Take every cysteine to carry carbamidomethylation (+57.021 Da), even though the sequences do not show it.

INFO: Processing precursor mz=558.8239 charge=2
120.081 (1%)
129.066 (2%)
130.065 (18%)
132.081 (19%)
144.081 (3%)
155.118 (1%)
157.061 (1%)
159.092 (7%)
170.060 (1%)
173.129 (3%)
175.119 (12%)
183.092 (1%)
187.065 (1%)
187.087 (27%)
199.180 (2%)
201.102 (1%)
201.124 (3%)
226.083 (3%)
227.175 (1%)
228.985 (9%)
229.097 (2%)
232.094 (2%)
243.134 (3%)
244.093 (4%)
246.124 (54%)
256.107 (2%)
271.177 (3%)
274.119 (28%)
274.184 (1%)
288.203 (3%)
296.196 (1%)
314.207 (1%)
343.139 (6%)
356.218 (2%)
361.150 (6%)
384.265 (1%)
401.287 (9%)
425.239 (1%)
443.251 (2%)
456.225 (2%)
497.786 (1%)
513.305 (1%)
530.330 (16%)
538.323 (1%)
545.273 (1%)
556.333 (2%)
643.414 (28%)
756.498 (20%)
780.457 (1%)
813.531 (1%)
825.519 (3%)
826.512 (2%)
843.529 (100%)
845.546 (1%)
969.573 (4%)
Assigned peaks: 175.119 -> y(1), 288.203 -> y(2), 401.287 -> y(3), 530.330 -> y(4), 643.414 -> y(5), 756.498 -> y(6), 843.529 -> y(7), 274.119 -> b(2), 361.150 -> b(3), 271.177 -> y(2)-NH3, 513.305 -> y(4)-NH3, 825.519 -> y(7)-H2O, 256.107 -> b(2)-H2O, 343.139 -> b(3)-H2O, 456.225 -> b(4)-H2O, 246.124 -> a(2), 173.129 -> internal SL-CO, 199.180 -> internal LL-CO, 201.124 -> internal SL, 227.175 -> internal LL, 243.134 -> internal LE, 296.196 -> internal SLL-H2O, 314.207 -> internal SLL, 356.218 -> internal LLE, 443.251 -> internal SLLE, 159.092 -> immonium W
Putative peptide: SWSLLELIR, probability 90%; else SWSILELLR, probability 10%
These differ only by I and L, which have the same mass.
Modifications: none
Formula: C52H85N13O14
Precursor error: -0.6 ppm
Share of listed intensity explained: 73%
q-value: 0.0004
Measured neutral mass: 1115.633 Da
Stretches of unproven order: S1-W2

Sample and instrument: Sample details: organism: Metallosphaera javensis; material: whole cells; treatment: none (host monoculture). enzyme=trypsin. MS2 spectra: HCD, acquired on Orbitrap Exploris 480.